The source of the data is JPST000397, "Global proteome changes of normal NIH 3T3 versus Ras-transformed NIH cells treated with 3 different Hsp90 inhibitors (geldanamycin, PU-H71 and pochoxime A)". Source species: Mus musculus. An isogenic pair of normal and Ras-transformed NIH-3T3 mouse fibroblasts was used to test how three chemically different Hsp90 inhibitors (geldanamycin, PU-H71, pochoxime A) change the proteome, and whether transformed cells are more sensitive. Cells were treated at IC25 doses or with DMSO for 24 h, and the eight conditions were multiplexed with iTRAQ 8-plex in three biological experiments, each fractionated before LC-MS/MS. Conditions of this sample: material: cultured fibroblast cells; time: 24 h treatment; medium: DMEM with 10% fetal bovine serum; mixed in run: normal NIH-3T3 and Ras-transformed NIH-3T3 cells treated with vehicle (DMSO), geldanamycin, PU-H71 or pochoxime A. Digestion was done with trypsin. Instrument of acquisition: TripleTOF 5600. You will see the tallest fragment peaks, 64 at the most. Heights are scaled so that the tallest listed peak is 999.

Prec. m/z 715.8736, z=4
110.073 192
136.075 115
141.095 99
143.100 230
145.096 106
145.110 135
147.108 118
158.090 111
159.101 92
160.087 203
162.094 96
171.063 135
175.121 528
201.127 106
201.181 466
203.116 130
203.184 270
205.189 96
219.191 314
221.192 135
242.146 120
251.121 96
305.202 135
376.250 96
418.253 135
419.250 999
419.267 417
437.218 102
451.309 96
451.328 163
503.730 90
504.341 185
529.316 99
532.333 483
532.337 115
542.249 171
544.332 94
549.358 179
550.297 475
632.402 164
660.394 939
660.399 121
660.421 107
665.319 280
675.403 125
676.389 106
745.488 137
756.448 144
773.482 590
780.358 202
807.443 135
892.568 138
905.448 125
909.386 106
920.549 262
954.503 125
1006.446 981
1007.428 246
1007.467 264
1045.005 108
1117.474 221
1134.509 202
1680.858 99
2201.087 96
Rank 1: (+304.21)-NLQLFMENK(+304.21)QPEDDLFDR
Estimated probability: 0.99
Mods: an iTRAQ 8-plex tag on the N-terminus and an iTRAQ 8-plex tag on K9
Molecular formula: C112[13C]14H198N32[15N]2O39S
Mass error: -1.2 ppm
Matched intensity: 46%
Cleavages seen: 15 of 17
From protein: DNA topoisomerase 1 (Top1, Q04750)
Protein positions: 552-569
Organism: Mus musculus
Stretches of unproven order: N8-K9, F16-D17
Fragment matches:
y1-NH3	158.090
y1	175.121
b1	419.250
y3	437.218
y8++	503.730
a2	504.341
b2	532.337
y4	550.297
a3	632.402
b3	660.399
y5	665.319
int. ENK(+304.21)	676.389
a4	745.488
b4-NH3	756.448
b4	773.482
y6	780.358
y12++	905.448
y7	909.386
b5	920.549
y8	1006.446
y9-NH3	1117.474
y9	1134.509
y11	1680.858
y15	2201.087